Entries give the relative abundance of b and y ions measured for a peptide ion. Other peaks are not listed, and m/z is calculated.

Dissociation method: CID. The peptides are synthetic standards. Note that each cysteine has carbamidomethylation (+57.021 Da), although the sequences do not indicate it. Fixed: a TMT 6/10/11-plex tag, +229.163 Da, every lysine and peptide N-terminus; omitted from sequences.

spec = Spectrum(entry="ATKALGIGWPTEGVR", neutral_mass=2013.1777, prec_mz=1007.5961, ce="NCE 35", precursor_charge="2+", peakList={1840.073: (200, "b(14)+"), 1741.005: (20, "b(13)+"), 1713.985: (70, "y(14)+"), 1683.983: (200, "b(12)+"), 1612.937: (60, "y(13)+"), 1554.941: (40, "b(11)+"), 1453.893: (20, "b(10)+"), 1356.840: (510, "b(9)+"), 1255.679: (270, "y(12)+"), 1184.642: (620, "y(11)+"), 1170.761: (240, "b(8)+"), 1113.740: (610, "b(7)+"), 1071.558: (340, "y(10)+"), 1014.537: (90, "y(9)+"), 1000.656: (90, "b(6)+"), 943.634: (1000, "b(5)+"), 920.540: (400, "b(14)++"), 901.453: (470, "y(8)+"), 871.006: (160, "b(13)++"), 857.496: (220, "y(14)++"), 844.431: (200, "y(7)+"), 842.495: (210, "b(12)++"), 830.550: (480, "b(4)+"), 806.972: (80, "y(13)++"), 777.974: (120, "b(11)++"), 759.513: (300, "b(3)+"), 727.450: (50, "b(10)++"), 678.924: (70, "b(9)++"), 658.352: (400, "y(6)+"), 628.343: (20, "y(12)++"), 592.825: (40, "y(11)++"), 585.884: (100, "b(8)++"), 561.299: (50, "y(5)+"), 557.373: (30, "b(7)++"), 460.251: (130, "y(4)+"), 451.230: (20, "y(8)++"), 422.719: (10, "y(7)++"), 402.255: (40, "b(2)+"), 331.209: (140, "y(3)+"), 301.207: (30, "b(1)+")})

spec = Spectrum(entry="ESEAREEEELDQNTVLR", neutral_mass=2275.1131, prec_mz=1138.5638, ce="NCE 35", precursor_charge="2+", peakList={1788.808: (10, "b(13)+"), 1701.840: (40, "y(14)+"), 1674.766: (10, "b(12)+"), 1546.707: (1000, "b(11)+"), 1474.702: (80, "y(12)+"), 1431.680: (40, "b(10)+"), 1345.659: (60, "y(11)+"), 1318.596: (120, "b(9)+"), 1216.617: (110, "y(10)+"), 1189.553: (140, "b(8)+"), 1087.574: (140, "y(9)+"), 1060.511: (220, "b(7)+"), 1051.508: (90, "b(16)++"), 994.966: (60, "b(15)++"), 959.461: (430, "y(16)++"), 958.532: (120, "y(8)+"), 945.432: (60, "b(14)++"), 931.468: (70, "b(6)+"), 915.945: (10, "y(15)++"), 894.908: (30, "b(13)++"), 851.424: (200, "y(14)++"), 845.448: (40, "y(7)+"), 802.426: (40, "b(5)+"), 773.857: (80, "b(11)++"), 730.421: (790, "y(6)+"), 646.325: (20, "b(4)+"), 602.362: (10, "y(5)+"), 575.287: (70, "b(3)+"), 488.319: (20, "y(4)+"), 446.245: (10, "b(2)+"), 359.213: (20, "b(1)+")})

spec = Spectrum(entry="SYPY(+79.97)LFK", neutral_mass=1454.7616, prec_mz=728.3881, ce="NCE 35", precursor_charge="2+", peakList={1139.574: (170, "y(6)+"), 1080.500: (60, "b(6)+"), 976.511: (1000, "y(5)+"), 933.432: (20, "b(5)+"), 879.458: (20, "y(4)+"), 820.348: (10, "b(4)+"), 636.428: (30, "y(3)+"), 570.291: (20, "y(6)++"), 523.344: (40, "y(2)+"), 488.759: (60, "y(5)++"), 480.266: (490, "b(2)+"), 376.276: (90, "y(1)+"), 317.202: (150, "b(1)+")})

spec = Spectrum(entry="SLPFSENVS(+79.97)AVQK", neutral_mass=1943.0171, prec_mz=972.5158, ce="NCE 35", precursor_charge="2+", peakList={1627.829: (10, "y(12)+"), 1568.756: (100, "b(12)+"), 1514.745: (180, "y(11)+"), 1440.697: (60, "b(11)+"), 1417.693: (240, "y(10)+"), 1341.629: (40, "b(10)+"), 1270.624: (50, "y(9)+"), 1183.592: (20, "y(8)+"), 1103.593: (180, "b(8)+"), 1054.550: (50, "y(7)+"), 1004.525: (100, "b(7)+"), 940.507: (1000, "y(6)+"), 890.482: (230, "b(6)+"), 841.438: (250, "y(5)+"), 814.418: (100, "y(12)++"), 761.440: (90, "b(5)+"), 757.876: (70, "y(11)++"), 709.350: (40, "y(10)++"), 674.407: (370, "b(4)+"), 635.816: (10, "y(9)++"), 603.403: (150, "y(3)+"), 592.300: (20, "y(8)++"), 527.339: (30, "b(3)+"), 504.334: (200, "y(2)+"), 430.286: (330, "b(2)+"), 376.276: (360, "y(1)+"), 317.202: (90, "b(1)+")})

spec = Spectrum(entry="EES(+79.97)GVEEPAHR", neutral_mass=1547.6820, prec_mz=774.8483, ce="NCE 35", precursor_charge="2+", peakList={1374.578: (90, "b(10)+"), 1237.519: (50, "b(9)+"), 1190.484: (40, "y(10)+"), 1069.429: (500, "b(7)+"), 1061.441: (100, "y(9)+"), 940.386: (270, "b(6)+"), 894.443: (490, "y(8)+"), 837.421: (50, "y(7)+"), 811.344: (130, "b(5)+"), 738.353: (360, "y(6)+"), 712.275: (270, "b(4)+"), 687.792: (160, "b(10)++"), 655.254: (440, "b(3)+"), 609.310: (390, "y(5)+"), 595.746: (60, "y(10)++"), 531.224: (40, "y(9)++"), 488.255: (230, "b(2)+"), 480.268: (1000, "y(4)+"), 419.214: (20, "y(7)++"), 383.215: (20, "y(3)+"), 359.213: (110, "b(1)+"), 312.178: (40, "y(2)+"), 305.159: (10, "y(5)++")})

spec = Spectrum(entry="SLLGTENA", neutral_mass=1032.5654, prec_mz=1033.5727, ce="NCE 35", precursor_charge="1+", peakList={944.525: (750, "b(7)+"), 830.482: (1000, "b(6)+"), 717.378: (60, "y(7)+"), 701.440: (420, "b(5)+"), 604.294: (40, "y(6)+"), 600.392: (290, "b(4)+"), 543.370: (590, "b(3)+"), 430.286: (380, "b(2)+"), 317.202: (100, "b(1)+")})

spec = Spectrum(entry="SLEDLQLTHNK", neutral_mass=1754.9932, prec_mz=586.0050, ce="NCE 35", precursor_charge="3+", peakList={1129.630: (160, "b(8)+"), 1028.583: (170, "b(7)+"), 969.568: (10, "y(6)+"), 915.498: (410, "b(6)+"), 841.509: (120, "y(5)+"), 787.440: (190, "b(5)+"), 728.425: (420, "y(4)+"), 720.406: (30, "y(10)++"), 674.356: (1000, "b(4)+"), 633.848: (160, "b(9)++"), 627.378: (690, "y(3)+"), 599.343: (30, "y(8)++"), 559.329: (110, "b(3)+"), 541.830: (670, "y(7)++"), 490.319: (870, "y(2)+"), 485.288: (50, "y(6)++"), 430.286: (40, "b(2)+"), 421.258: (160, "y(5)++"), 376.276: (350, "y(1)+"), 364.716: (230, "y(4)++"), 317.202: (20, "b(1)+"), 314.192: (510, "y(3)++")})

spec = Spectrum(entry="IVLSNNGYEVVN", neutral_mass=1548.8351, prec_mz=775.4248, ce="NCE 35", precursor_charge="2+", peakList={1318.720: (778, "b(10)+"), 1219.652: (444, "b(9)+"), 1108.527: (222, "y(10)+"), 1090.609: (333, "b(8)+"), 995.443: (111, "y(9)+"), 927.546: (111, "b(7)+"), 870.525: (111, "b(6)+"), 756.482: (1000, "b(5)+"), 680.325: (111, "y(6)+"), 642.439: (222, "b(4)+"), 555.407: (444, "b(3)+"), 442.323: (222, "b(2)+"), 343.254: (333, "b(1)+")})